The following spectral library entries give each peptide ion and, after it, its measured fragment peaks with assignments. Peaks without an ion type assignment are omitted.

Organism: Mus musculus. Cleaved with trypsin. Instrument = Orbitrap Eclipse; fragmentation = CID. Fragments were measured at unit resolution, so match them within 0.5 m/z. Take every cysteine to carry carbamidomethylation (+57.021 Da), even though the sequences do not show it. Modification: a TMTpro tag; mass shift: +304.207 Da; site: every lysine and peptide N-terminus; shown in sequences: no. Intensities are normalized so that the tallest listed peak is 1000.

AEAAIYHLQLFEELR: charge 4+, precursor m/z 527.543
347.29[114] <y5^2+>
381.01[169] <b5^2+>
417.41[124] <y3>
487.82[216] <y11^3+>
505.55[209] <b2>
511.56[308] <y12^3+>
546.48[367] <y4>
547.42[57] <y4 M+1>
576.53[326] <b3>
647.47[313] <b4>
648.51[57] <b4 M+1>
651.59[425] <b9^2+>
674.63[978] <y10^2+>
693.68[194] <y5>
708.21[1000] <b10^2+>
731.16[698] <y11^2+>
766.72[358] <y12^2+>
781.56[124] <b11^2+>
806.66[78] <y6>
846.37[45] <b12^2+>
Chance of being right: 99%

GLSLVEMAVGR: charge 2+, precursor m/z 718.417
362.38[151] <b1>
475.49[401] <b2>
533.50[655] <y5>
675.56[408] <b4>
709.38[793] <parent-H2O^2+>
756.49[832] <b5-H2O>
761.52[248] <y7>
774.55[427] <b5>
874.45[259] <y8>
903.57[1000] <b6>
961.64[555] <y9>
1034.76[267] <b7>
1074.78[213] <y10>
1105.69[272] <b8>
1261.70[174] <b10>
Chance of being right: 99%